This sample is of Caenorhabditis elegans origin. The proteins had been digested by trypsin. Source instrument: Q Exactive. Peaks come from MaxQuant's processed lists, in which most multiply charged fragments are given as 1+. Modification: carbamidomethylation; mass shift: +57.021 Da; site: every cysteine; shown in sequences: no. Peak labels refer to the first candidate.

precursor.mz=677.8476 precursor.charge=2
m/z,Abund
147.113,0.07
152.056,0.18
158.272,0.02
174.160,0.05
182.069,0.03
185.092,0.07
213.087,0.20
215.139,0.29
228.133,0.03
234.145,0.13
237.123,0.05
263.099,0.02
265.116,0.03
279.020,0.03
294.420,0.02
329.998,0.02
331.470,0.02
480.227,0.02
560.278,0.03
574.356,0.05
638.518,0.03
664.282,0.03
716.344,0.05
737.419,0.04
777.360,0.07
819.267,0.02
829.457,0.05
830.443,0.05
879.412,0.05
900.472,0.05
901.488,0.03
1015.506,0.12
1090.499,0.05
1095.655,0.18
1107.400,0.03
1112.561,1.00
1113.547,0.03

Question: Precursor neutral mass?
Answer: By the relation M = (m/z − 1.00728) × 2, M is 1353.681 Da.

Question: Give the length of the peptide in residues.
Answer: It has 11 residues.

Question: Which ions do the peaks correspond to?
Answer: 147.113 = y1 +K, 234.145 = y2 +S, 574.356 = y5 +QVI, 737.419 = y6 +Y, 1015.506 = y8 +DY, 1112.561 = y9 +P, 215.139 = a2, 185.092 = int(PD-28), 213.087 = int(PD), 228.133 = int(QV)

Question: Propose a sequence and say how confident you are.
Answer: ELPDYYQVISK 0.99

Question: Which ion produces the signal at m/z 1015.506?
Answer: For m/z 1015.506, the assignment is y8: the last 8 residues (DYYQVISK), charge 1+.

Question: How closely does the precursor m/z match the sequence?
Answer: The deviation from the calculated m/z of 677.8481 is -0.7 ppm.